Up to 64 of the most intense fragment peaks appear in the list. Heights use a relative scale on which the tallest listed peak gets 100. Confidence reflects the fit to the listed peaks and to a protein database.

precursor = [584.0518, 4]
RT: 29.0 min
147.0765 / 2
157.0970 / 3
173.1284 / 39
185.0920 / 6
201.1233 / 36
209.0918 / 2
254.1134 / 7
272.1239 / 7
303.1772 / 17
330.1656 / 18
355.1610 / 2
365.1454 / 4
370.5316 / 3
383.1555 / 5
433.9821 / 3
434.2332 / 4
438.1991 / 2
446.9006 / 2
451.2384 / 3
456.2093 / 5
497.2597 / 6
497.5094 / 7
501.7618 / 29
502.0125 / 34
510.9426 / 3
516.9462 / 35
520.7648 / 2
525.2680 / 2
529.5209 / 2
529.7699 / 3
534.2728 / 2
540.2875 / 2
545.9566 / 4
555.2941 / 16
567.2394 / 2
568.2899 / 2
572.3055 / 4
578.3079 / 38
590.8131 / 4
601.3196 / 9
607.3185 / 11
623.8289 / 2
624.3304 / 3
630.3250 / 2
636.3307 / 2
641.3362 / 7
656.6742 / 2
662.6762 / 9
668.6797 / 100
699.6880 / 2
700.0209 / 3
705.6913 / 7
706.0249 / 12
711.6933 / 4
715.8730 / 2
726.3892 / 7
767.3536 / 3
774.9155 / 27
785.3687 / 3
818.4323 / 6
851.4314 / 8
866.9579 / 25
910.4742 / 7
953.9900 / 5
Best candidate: SLEPSSPSPLGTAPHTSLRDQR (almost certain, 99%)
PTMs: none
Calculated monoisotopic mass: 2332.1771 Da
Precursor mass error: +0.4 ppm
Fragment ions:
- 157.0970: internal PS-CO
- 173.1284: a2
- 185.0920: internal PS
- 201.1233: b2
- 254.1134: internal PSS-H2O
- 272.1239: internal PSS
- 303.1772: y2
- 330.1656: b3
- 370.5316: y9+++
- 446.9006: y12+++
- 456.2093: internal PSSPS
- 501.7618: y19++++
- 502.0125: y19++++ M+1
- 516.9462: y14+++
- 545.9566: y15+++
- 555.2941: y9++
- 578.3079: y16+++
- 590.8131: y10++
- 607.3185: y17+++
- 636.3307: y18+++
- 641.3362: y11++
- 668.6797: y19+++
- 711.6933: y20+++
- 726.3892: y13++
- 767.3536: b8-H2O
- 774.9155: y14++
- 785.3687: b8
- 818.4323: y15++
- 866.9579: y16++
- 910.4742: y17++
- 953.9900: y18++

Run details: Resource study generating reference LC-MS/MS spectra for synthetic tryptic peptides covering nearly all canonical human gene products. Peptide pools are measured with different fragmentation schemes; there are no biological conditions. Experimental condition: run type: standard. The spectra were recorded with HCD fragmentation. Origin: chemical peptide synthesis.